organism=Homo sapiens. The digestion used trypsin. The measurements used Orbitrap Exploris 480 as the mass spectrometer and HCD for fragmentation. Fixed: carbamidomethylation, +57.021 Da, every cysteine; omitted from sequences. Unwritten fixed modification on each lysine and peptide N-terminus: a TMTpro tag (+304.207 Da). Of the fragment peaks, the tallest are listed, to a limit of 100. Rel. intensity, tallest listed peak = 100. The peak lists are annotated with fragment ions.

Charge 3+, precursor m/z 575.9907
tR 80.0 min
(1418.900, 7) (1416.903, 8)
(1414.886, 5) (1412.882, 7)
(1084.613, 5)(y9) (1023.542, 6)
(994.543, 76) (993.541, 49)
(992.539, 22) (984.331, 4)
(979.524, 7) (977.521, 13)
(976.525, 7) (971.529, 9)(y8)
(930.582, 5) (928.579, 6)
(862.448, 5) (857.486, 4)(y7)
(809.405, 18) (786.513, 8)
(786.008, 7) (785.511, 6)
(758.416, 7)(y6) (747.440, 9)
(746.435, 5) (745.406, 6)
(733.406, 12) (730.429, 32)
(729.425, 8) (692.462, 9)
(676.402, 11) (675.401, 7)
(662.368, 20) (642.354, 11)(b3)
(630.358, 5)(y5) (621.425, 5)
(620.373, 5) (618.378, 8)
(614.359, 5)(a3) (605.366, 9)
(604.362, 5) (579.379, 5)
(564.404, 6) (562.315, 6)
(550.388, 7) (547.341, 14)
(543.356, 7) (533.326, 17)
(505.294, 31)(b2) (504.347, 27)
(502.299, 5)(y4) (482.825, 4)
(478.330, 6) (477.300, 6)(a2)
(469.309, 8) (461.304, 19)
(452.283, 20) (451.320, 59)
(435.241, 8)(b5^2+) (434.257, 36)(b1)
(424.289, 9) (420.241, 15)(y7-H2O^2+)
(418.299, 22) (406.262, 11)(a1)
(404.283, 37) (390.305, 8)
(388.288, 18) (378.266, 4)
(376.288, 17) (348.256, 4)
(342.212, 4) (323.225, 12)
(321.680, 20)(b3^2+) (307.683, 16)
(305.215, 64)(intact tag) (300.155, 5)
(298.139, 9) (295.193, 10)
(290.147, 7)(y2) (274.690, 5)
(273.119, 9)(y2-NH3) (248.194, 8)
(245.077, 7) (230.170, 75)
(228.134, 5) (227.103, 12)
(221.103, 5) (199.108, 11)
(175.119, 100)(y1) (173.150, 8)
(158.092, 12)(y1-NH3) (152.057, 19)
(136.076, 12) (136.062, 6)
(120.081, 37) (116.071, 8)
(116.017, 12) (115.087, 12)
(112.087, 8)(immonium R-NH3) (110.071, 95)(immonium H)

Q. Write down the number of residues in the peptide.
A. 12 residues long.

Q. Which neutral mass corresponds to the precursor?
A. 1724.950 Da, from (m/z − 1.00728) × 3.

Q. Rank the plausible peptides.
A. EAHLNVQQIVDR
Assignment confidence: very strong, 99%
Lower-ranked matches: none
Probably mixed in: DLAAAIDR (2+, m/z 574.83): b2 533.326, b3 604.362, b4 675.401, y7 729.425, b5 746.435